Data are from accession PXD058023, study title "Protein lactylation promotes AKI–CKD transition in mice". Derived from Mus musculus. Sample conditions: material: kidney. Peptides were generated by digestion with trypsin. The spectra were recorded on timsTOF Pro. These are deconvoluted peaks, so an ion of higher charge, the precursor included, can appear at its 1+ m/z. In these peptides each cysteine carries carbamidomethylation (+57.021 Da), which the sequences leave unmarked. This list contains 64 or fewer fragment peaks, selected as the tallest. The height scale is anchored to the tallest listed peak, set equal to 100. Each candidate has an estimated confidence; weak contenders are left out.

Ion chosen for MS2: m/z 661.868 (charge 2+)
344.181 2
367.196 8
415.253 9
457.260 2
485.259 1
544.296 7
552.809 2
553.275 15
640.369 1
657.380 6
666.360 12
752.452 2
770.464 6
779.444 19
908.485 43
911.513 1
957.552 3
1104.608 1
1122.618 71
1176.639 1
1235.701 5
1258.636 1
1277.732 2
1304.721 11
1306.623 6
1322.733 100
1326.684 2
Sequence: SLK(hib)ELLWGYK
Certainty: good, 90%
Other candidates: none found
Formula: C64H99N13O17
Calculated mass: 1321.7282 Da
Intensity explained: 90%
Precursor neutral mass: 1321.721 Da
Peak labels:
344.181 2 internal-K(hib)E
367.196 8 y3
415.253 9 b3
457.260 2 none
485.259 1 none
544.296 7 b4
552.809 2 y8-18(2+)
553.275 15 y4
640.369 1 none
657.380 6 b5
666.360 12 y5
752.452 2 b6-18
770.464 6 b6
779.444 19 y6
908.485 43 y7
911.513 1 none
957.552 3 none
1104.608 1 y8-18
1122.618 71 y8
1176.639 1 none
1235.701 5 y9
1258.636 1 none
1277.732 2 none
1304.721 11 none
1306.623 6 none
1322.733 100 prec
1326.684 2 none